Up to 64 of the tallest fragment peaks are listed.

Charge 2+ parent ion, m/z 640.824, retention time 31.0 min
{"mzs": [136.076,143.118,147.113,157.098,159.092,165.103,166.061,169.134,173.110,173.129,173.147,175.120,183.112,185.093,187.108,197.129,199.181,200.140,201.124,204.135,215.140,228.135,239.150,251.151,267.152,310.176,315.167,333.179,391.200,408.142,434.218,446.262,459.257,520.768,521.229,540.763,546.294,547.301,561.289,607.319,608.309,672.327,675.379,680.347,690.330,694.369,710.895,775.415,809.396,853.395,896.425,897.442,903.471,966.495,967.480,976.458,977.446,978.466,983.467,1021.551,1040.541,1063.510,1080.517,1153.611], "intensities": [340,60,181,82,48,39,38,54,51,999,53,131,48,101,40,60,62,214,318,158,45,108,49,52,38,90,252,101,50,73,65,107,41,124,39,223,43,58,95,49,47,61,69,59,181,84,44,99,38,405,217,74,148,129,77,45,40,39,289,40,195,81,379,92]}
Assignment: SLNLYEDLEGK
P(correct): 99%
Modifications: none
Share of listed intensity explained: 57%
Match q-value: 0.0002
Order not fixed by the main ion series: S1-L2
Fragment ions: 147.113 [y_1]; 204.135 [y_2]; 333.179 [y_3]; 446.262 [y_4]; 561.289 [y_5]; 690.330 [y_6]; 853.395 [y_7]; 1080.517 [y_9]; 540.763 [y_9++]; 201.124 [b_2]; 315.167 [b_3]; 187.108 [y_2-NH3]; 672.327 [y_6-H2O]; 183.112 [b_2-H2O]; 173.129 [a_2]; 200.140 [int. LN-CO]; 228.135 [int. LN]; 391.200 [int. NLY]; 408.142 [int. YED]; 521.229 [int. LYED]; 136.076 [imm(Y)]

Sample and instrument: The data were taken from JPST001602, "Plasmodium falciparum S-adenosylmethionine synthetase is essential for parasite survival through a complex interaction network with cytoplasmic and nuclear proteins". The sample: organism: Plasmodium falciparum; strain: NF54; extract: streptavidin pull-down of biotinylated proteins; method: nanoLC-MS/MS Orbitrap Exploris 480 DDA positive mode. The enzyme used for digestion was trypsin. Peptide fragmentation: HCD.